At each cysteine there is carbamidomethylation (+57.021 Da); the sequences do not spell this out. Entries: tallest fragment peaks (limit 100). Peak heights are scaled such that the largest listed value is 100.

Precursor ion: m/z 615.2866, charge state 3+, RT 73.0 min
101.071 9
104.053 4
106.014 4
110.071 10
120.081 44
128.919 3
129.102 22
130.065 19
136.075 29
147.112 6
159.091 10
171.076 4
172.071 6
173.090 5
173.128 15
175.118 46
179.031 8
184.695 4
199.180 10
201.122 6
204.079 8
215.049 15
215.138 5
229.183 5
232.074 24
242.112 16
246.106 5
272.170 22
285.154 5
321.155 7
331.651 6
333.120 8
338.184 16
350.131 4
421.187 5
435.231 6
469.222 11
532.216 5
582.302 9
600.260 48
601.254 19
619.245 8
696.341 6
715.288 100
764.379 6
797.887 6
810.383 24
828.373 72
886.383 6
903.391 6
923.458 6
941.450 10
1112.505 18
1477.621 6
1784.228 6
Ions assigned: 101.071 -> imm Q | 104.053 -> imm M | 136.075 -> imm Y | 172.071 -> int. GN | 173.090 -> int. TA | 173.128 -> int. SL-CO | 175.118 -> y1 | 201.122 -> int. SL | 204.079 -> a2 | 232.074 -> b2 | 285.154 -> int. LGN | 321.155 -> y2-NH3 | 333.120 -> b3 | 338.184 -> y2 | 469.222 -> y3 | 532.216 -> b5 | 600.260 -> y4 | 619.245 -> b6 | 715.288 -> y5 | 797.887 -> y14-H2O++ | 828.373 -> y6 | 886.383 -> b9-NH3 | 903.391 -> b9 | 923.458 -> y7-H2O | 941.450 -> y7 | 1112.505 -> y9
Proposed sequence: ACTAQSLGNLLDMMYR - very strong, 99%
Modifications: only the fixed ones | Molecular formula: C76H126N22O25S3 | Precursor mass error: -2.5 ppm | Bond coverage: 12 of 15 | From protein: Deoxyguanosine kinase, mitochondrial (DGUOK, Q16854) | Location: 86-101 | Protein's organism: Homo sapiens | Observed mass: 1842.838 Da | Order not shown by the fragments: A1-C2, A4-Q5, G8-N9

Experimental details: Sample organism: Homo sapiens. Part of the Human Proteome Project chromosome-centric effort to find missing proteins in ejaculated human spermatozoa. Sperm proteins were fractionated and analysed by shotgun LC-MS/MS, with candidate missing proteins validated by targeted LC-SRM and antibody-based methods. The sample: material: ejaculated spermatozoa. Protease for the digest: trypsin. Precursors were fragmented using HCD.